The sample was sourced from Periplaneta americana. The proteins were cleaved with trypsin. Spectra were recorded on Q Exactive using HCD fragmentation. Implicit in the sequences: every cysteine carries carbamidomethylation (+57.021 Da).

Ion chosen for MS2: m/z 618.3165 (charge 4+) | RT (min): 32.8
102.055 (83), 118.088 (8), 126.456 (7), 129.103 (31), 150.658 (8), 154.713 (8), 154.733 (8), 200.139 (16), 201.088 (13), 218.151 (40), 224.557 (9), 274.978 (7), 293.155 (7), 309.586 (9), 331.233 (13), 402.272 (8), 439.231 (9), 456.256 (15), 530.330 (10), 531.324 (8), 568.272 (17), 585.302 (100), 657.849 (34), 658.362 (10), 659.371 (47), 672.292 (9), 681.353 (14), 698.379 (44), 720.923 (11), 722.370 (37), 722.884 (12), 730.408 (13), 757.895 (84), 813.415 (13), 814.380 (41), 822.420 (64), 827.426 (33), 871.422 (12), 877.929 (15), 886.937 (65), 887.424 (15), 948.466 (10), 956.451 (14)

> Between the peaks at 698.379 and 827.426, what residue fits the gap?
The spacing of 129.047 matches glutamate (E), whose residue mass is 129.043.

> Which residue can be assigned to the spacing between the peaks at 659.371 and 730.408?
Gap of 71.037 observed, consistent with residue mass 71.037 for alanine (A).

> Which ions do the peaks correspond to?
102.055 [E immonium], 129.103 [y1-H2O], 200.139 [b2], 201.088 [internal-EA], 218.151 [y2], 293.155 [b5++], 331.233 [y3], 402.272 [y4], 439.231 [b4-NH3], 456.256 [b4], 530.330 [y5], 568.272 [b5-NH3], 585.302 [b5], 657.849 [y12++], 659.371 [y6], 681.353 [b6-NH3], 698.379 [b6], 722.370 [y13++], 730.408 [y7], 757.895 [y14++], 813.415 [y15-H2O++], 814.380 [b14++], 822.420 [y15++], 827.426 [b7], 877.929 [y16-H2O++], 886.937 [y16++]

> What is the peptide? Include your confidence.
#1 KAQQELEEAEERADLAEQAIAK	very high, 99%

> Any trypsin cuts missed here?
After K1 and R12; 2 in total.

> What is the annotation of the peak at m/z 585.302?
m/z 585.302 is due to b5, that is, the first 5 residues (KAQQE), charge 1+.

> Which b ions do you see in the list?
b2, b4, b5, b6, b7 and b14.

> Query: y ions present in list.
y2, y3, y4, y5, y6, y7, y12, y13, y14, y15 and y16.